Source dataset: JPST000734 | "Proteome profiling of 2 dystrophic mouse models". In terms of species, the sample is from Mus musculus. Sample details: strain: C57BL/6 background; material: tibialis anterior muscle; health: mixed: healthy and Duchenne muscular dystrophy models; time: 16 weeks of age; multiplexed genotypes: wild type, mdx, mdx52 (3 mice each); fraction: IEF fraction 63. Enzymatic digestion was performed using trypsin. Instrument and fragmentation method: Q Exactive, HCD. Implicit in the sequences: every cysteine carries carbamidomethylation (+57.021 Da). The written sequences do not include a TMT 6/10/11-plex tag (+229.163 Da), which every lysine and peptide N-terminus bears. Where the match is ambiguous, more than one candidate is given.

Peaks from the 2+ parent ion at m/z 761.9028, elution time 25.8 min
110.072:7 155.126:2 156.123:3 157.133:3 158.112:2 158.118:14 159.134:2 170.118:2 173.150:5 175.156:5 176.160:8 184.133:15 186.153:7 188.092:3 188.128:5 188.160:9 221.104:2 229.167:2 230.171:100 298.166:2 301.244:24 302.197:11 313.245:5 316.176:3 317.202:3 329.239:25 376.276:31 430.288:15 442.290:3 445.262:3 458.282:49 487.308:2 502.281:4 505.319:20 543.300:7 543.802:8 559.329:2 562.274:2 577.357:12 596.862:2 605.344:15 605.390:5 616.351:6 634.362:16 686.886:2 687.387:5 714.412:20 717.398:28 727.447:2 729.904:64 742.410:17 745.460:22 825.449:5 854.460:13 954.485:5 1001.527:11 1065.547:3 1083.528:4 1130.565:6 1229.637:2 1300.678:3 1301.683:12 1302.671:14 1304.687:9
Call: VEFHM[+15.9949]EEK (confidence 0.99)
Theoretical neutral mass: 1521.7903 Da; Precursor mass error: +0.5 ppm; Explained intensity: 69%; Bonds covered: 7 of 7; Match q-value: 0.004; From protein: C2 domain-containing protein 2 (C2cd2, E9Q3C1); Measured neutral mass: 1521.791 Da; Residues the ladder does not order: none
Annotation: 376.276: y1+, 505.319: y2+, 634.362: y3+, 329.239: b1+, 458.282: b2+, 605.344: b3+, 742.410: b4+, 487.308: y2-H2O+, 616.351: y3-H2O+, 717.398: y4-CH4SO+, 854.460: y5-CH4SO+, 1001.527: y6-CH4SO+, 1130.565: y7-CH4SO+, 825.449: b5-CH4SO+, 954.485: b6-CH4SO+, 1083.528: b7-CH4SO+, 301.244: a1+, 430.288: a2+, 577.357: a3+, 714.412: a4+, 729.904: p-CH4SO++, 110.072: imm(H), 230.171: intact tag